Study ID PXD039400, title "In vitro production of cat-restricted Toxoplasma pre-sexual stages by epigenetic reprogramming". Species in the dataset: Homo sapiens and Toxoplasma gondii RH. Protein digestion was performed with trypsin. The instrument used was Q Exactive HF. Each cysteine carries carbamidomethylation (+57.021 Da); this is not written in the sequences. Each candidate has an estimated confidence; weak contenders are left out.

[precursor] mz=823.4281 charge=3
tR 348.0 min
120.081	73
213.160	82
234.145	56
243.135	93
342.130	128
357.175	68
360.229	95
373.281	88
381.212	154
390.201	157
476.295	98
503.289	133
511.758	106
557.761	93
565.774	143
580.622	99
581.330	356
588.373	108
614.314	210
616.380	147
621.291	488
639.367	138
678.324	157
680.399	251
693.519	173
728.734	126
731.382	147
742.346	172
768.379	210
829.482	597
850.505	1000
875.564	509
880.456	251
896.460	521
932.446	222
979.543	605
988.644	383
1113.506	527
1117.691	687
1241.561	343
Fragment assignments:
120.081,Imm-F
213.160,b2
234.145,y2
342.130,PED internal
357.175,LEN internal
360.229,b3
381.212,y3
390.201,FLE internal
503.289,LFLE internal
581.330,y5
614.314,y11++
680.399,y6
829.482,b7
850.505,y8
979.543,y9
Rank 1: VLFLENLPEDATM[Oxidation]EGLVSLFSK (prob. 0.90)
Modified residues: oxidation on M13; Share of listed intensity explained: 40%; Bond coverage: 10 of 21; Stretches of unproven order: V1-L2, L4-L7, P8-A11, T12-M13, G15-L16, S18-L19, S21-K22